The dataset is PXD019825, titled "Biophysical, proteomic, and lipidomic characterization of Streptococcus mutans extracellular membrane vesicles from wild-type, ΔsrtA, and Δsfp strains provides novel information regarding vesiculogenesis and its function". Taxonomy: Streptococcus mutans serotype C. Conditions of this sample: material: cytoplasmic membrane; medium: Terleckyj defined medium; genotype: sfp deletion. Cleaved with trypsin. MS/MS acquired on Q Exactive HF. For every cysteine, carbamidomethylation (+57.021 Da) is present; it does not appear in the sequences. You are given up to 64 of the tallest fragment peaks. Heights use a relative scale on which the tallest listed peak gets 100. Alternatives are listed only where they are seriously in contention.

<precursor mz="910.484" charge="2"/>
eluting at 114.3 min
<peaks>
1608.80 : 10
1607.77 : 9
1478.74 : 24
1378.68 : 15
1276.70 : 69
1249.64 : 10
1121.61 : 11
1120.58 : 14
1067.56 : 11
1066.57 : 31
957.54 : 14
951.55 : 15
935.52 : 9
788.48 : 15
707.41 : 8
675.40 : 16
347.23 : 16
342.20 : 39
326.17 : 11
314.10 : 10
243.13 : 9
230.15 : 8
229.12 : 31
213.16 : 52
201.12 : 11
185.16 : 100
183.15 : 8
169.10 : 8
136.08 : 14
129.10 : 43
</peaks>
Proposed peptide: VIESDPLDYLSQITVK, 99%
PTMs: none
Theoretical neutral mass: 1818.9615 Da
Explained intensity: 74%
Bond coverage: 8 of 15
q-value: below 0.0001
Source protein: Anthranilate synthase component 1 (trpE, A0AAX1K1B5)
Residues: 64-79
Neutral mass: 1818.953 Da
Labelled peaks:
129.10  y1-H2O
136.08  imm. Y
185.16  a2
201.12  int(LS)
213.16  b2
229.12  int(LD)
243.13  int(IE)
326.17  int(DPL)
342.20  b3
347.23  y3
675.40  y6
788.48  y7
951.55  y8
1066.57  y9
1276.70  y11